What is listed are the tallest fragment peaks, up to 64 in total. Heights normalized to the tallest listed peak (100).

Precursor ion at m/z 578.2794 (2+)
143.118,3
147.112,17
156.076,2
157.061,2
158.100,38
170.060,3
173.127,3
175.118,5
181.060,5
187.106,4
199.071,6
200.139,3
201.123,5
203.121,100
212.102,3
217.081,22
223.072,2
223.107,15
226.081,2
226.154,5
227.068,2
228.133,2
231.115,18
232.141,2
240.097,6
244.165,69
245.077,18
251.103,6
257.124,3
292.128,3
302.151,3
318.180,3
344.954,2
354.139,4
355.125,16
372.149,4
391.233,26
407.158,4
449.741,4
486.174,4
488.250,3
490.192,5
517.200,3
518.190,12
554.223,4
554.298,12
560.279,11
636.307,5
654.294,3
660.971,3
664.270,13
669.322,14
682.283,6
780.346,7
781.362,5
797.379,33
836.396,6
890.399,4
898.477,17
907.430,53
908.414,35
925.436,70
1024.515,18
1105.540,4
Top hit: MVQQDYFPK
Match confidence: very strong
Not ruled out: nothing close
Precursor mass error: +1.1 ppm | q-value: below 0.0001 | Protein: Ran GTPase-activating protein 1 (RANGAP1, P46060) | Species: Homo sapiens | Neutral mass: 1154.544 Da | Order taken from the database: none
Assigned peaks:
ion	m/z
a2	203.121
y7	925.436
y2	244.165
y7-H2O	907.430
y7-NH3	908.414
y6	797.379
y3	391.233
y8	1024.515
b2	231.115
y1	147.112
y5	669.322
y4	554.298
y6-NH3	780.346
y2-H2O	226.154
int(QQD)	372.149
int(QDYF)	554.223
int(QDY)	407.158
int(QQ)	257.124
int(VQ-CO)	200.139
int(VQ)	228.133

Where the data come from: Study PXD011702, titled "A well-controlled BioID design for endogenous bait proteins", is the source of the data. organism=Homo sapiens. Sample details: strain: HCT116; material: cells; treatment: doxorubicin and biotin; dose: doxorubicin 1 µM; biotin 50 µM; time: 24 h; medium: McCoy's 5A with dialyzed FBS; extract: streptavidin enrichment of biotinylated proteins. Proteolysis was carried out with trypsin. Instrument | Q Exactive. The software merged each recognised isotope cluster into one peak at charge 1.